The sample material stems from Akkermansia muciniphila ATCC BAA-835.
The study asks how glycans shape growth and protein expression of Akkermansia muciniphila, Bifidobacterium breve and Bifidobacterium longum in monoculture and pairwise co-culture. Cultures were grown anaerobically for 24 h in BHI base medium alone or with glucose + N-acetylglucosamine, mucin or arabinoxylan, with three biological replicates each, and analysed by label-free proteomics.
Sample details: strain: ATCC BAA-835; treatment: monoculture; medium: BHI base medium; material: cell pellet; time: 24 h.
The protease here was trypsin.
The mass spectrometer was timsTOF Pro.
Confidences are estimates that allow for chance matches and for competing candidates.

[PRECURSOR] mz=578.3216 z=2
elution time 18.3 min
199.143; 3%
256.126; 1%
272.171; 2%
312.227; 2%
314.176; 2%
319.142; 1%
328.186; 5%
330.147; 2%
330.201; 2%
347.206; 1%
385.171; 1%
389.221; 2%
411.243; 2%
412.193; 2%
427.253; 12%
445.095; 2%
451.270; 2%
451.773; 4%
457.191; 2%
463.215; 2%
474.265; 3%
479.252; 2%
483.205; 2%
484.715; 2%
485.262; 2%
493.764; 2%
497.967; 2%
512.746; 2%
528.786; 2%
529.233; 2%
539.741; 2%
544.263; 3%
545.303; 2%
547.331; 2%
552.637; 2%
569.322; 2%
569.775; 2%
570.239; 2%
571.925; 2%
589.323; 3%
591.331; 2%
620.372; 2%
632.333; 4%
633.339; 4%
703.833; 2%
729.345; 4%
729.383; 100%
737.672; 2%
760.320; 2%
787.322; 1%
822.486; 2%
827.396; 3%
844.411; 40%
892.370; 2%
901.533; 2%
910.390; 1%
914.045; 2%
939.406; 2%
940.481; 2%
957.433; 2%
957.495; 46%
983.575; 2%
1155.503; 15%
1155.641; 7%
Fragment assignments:
| m/z | ion |
|---|---|
| 199.14 | b2 |
| 256.13 | internal PSA |
| 312.23 | b3 |
| 328.19 | internal VLD |
| 385.17 | internal PSAE |
| 427.25 | b4 |
| 474.27 | y4 |
| 479.25 | y9^2 |
| 528.79 | y10^2 |
| 545.30 | y5 |
| 632.33 | y6 |
| 729.38 | y7 |
| 844.41 | y8 |
| 957.50 | y9 |
What it could be:
  VVLDPSAEGLR (0.99)
PTMs: none
Monoisotopic mass: 1154.6295 Da
Mass error: -0.8 ppm
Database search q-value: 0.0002
Precursor neutral mass: 1154.629 Da
Cleavage: one end was not made by the enzyme
Stretches of unproven order: E8-R11